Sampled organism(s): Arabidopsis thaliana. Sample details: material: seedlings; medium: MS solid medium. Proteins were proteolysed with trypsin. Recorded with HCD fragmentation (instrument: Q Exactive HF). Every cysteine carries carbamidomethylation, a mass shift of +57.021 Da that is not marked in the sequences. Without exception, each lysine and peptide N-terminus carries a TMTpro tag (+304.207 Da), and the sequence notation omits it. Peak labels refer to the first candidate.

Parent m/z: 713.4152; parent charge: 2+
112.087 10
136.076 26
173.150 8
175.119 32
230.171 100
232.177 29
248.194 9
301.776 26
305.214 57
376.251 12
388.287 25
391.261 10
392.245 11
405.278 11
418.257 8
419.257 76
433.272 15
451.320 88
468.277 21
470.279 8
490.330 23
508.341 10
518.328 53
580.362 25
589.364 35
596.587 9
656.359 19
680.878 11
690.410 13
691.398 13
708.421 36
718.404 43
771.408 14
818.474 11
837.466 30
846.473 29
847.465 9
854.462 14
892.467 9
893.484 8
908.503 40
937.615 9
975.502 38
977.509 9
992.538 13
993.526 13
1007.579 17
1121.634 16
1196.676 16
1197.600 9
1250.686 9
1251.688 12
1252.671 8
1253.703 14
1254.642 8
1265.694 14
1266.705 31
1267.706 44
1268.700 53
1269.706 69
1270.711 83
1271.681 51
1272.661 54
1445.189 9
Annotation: y1 (451.320), b1 (419.257), intact tag (305.214), b2 (518.328), b4 (718.404), y5 (908.503), b6 (975.502), y3 (708.421), b3 (589.364), y4 (837.466), b5 (846.473), y2 (580.362), a2 (490.330), y6 (1007.579), y3-NH3 (691.398), y3-H2O (690.410), a5 (818.474), a1 (391.261)
Best match: NVAEQEK
Estimated probability: 99%
Modified residues: only the fixed ones
Chemical formula: C49[13C]14H106N12[15N]4O20
Calculated mass: 1424.8120 Da
Intensity explained: 39%
Backbone bonds with an ion: 6 of 6
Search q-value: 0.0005
Measured neutral mass: 1424.816 Da
Order taken from the database: none